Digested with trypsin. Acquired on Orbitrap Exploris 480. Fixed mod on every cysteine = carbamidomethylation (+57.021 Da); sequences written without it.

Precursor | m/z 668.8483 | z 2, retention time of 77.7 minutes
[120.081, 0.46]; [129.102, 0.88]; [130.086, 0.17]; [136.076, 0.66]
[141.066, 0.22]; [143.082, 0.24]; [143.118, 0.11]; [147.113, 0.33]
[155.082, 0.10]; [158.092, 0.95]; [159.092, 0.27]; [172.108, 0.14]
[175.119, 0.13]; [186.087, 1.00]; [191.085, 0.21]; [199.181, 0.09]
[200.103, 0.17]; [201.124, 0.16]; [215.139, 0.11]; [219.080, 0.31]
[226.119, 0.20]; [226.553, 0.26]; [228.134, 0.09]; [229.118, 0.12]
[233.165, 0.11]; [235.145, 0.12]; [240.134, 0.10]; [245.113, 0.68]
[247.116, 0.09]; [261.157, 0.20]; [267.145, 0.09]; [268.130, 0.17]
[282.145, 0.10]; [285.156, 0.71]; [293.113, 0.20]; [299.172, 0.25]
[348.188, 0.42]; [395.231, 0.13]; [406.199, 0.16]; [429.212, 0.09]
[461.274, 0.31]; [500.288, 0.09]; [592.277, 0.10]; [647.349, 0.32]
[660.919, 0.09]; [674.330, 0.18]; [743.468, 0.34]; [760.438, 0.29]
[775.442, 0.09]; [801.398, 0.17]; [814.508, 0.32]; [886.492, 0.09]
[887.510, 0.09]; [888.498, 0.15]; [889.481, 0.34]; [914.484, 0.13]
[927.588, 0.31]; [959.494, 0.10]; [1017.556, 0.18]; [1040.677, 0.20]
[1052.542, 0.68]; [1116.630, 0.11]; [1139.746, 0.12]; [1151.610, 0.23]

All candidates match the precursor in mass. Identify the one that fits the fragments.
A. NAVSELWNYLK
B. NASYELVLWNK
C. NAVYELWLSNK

Chosen: C (NAVYELWLSNK). b and y ions that find a matching peak: 5 for A, 4 for B and 11 for C.

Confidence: 0.99
Assignments:
ion	m/z
y1+	147.113
y2+	261.157
y3+	348.188
y4+	461.274
y5+	647.349
y6+	760.438
y7+	889.481
y8+	1052.542
y9+	1151.610
b2+	186.087
b3+	285.156
y1-H2O+	129.102
y1-NH3+	130.086
b3-H2O+	267.145
b3-NH3+	268.130
a2+	158.092
internal LS	201.124
internal YE	293.113
internal YEL	406.199
internal ELW	429.212
internal LWLS	500.288
internal YELW	592.277
imm(Y)	136.076
imm(W)	159.092